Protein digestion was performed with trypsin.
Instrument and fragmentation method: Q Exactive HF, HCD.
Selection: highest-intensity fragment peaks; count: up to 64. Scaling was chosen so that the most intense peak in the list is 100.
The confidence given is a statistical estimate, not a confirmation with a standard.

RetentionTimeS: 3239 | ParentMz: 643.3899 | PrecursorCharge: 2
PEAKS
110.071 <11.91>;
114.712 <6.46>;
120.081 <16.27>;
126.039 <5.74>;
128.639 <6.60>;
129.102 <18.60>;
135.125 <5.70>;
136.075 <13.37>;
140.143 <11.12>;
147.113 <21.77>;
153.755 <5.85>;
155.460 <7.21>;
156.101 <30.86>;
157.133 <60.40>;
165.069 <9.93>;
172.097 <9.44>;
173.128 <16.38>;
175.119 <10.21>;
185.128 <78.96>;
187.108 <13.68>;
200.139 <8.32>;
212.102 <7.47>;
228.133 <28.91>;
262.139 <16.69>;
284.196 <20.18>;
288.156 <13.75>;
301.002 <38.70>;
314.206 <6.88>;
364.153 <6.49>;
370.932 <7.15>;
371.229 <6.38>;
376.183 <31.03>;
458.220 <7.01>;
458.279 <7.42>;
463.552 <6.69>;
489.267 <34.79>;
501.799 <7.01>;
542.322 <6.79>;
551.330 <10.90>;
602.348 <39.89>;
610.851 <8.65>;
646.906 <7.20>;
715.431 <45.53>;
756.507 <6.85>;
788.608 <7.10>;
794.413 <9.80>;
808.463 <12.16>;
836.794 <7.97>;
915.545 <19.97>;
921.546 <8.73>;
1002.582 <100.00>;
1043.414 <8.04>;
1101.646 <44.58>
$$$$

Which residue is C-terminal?
The residue is lysine (K).

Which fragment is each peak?
y(1) (147.113) | y(2) (262.139) | y(3) (376.183) | y(4) (489.267) | y(5) (602.348) | y(6) (715.431) | y(7) (915.545) | y(7)^2 (458.279) | y(8) (1002.582) | y(8)^2 (501.799) | y(9) (1101.646) | y(9)^2 (551.330) | b(2) (185.128) | b(3) (284.196) | b(4) (371.229) | y(1)-H2O (129.102) | y(9)-H2O^2 (542.322) | a(2) (157.133) | internal-VS (187.108) | internal-LN-CO (200.139) | internal-LN (228.133) | internal-SK[Lactyl] (288.156) | internal-K[Lactyl]I (314.206)

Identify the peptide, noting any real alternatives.
ALVSK[Lactyl]ILLNDK [0.90]